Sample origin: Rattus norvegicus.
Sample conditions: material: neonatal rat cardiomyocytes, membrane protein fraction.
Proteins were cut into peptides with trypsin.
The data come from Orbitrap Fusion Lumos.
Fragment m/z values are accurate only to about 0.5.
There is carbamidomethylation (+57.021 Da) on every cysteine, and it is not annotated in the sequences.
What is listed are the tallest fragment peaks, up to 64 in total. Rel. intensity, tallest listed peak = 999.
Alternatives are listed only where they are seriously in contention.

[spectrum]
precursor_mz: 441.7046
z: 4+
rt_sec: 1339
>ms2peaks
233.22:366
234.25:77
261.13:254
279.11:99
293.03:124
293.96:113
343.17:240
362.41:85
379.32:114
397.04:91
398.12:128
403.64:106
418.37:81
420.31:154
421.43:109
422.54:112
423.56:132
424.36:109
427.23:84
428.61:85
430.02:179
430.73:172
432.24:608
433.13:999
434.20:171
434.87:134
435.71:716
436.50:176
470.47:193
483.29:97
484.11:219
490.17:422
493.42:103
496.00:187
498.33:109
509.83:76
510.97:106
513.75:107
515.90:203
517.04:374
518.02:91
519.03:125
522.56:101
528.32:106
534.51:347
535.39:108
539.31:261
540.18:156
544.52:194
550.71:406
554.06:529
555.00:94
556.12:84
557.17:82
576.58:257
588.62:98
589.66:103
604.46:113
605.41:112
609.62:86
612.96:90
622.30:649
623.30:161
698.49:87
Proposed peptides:
1. IM[+15.9949]IM[+15.9949]TDQDQDGSHIK: toss-up, 45%
2. GQFTTDFDFSVPGSMK: long shot, 5%
More than one peptide fits the precursor and some of the fragments.
Observed mass: 1762.789 Da
Assigned peaks under the best match:
233.22 → a2
261.13 → b2
433.13 → b7++
622.30 → b5 or y11++